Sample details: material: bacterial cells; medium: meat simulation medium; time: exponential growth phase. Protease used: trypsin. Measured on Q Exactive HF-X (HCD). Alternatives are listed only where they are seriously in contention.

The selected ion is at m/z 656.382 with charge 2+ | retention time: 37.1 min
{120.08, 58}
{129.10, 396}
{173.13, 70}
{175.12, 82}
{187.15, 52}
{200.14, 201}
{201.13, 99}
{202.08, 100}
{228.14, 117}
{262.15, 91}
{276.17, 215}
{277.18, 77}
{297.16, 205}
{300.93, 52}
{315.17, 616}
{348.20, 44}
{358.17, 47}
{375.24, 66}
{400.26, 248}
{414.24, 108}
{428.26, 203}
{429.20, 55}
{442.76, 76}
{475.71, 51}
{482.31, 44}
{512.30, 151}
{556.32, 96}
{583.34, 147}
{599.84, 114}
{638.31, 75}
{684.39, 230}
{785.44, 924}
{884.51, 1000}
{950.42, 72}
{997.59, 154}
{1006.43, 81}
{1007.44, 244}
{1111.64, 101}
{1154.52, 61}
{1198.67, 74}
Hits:
1. ISNIVTTAHISR - 0.99
PTMs: none | Share of listed intensity explained: 76% | Bonds covered: 11 of 11 | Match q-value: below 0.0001 | Measured neutral mass: 1310.749 Da
Peak identities:
y1: 175.12
y2: 262.15
y3: 375.24
y4: 512.30
y5: 583.34
y6: 684.39
y7: 785.44
y8: 884.51
y8++: 442.76
y9: 997.59
y10: 1111.64
y10++: 556.32
y11: 1198.67
y11++: 599.84
b2: 201.13
b3: 315.17
b4: 428.26
b3-H2O: 297.16
a2: 173.13
a4: 400.26
internal-NI-CO: 200.14
internal-SN: 202.08
internal-NI: 228.14
internal-SNIV: 414.24